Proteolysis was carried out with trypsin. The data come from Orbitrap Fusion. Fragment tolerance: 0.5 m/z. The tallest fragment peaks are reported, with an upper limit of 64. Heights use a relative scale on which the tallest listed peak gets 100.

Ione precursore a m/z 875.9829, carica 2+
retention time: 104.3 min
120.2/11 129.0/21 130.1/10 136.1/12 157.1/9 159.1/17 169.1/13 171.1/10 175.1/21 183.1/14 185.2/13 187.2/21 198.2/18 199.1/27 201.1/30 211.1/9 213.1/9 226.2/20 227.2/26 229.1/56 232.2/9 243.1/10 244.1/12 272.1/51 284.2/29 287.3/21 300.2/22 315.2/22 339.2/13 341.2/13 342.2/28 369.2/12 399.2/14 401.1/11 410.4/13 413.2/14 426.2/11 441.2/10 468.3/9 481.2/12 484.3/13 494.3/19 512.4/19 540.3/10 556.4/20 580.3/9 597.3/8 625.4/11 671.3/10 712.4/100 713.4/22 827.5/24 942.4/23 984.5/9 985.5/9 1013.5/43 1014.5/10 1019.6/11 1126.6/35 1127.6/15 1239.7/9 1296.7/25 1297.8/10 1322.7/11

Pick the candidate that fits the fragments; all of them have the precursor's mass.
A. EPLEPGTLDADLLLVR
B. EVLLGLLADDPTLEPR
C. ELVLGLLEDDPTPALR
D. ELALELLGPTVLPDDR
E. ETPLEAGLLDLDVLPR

EVLLGLLADDPTLEPR, candidate B.

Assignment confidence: 0.99
Identified fragments: y1-H2O 157.1 | y1 175.1 | a2 201.1 | b2-H2O 211.1 | b2 229.1 | y2 272.1 | b3 342.2 | y3 401.1 | a5 484.3 | b5-H2O 494.3 | b5 512.4 | y5-H2O or a6 597.3 | b6 625.4 | y6 712.4 | y6 iso1 713.4 | y7 827.5 | y8 942.4 | y9 1013.5 | y9 iso1 1014.5 | y10 1126.6 | y10 iso1 1127.6 | y11 1239.7 | y12 1296.7 | y12 iso1 1297.8 | a13 1322.7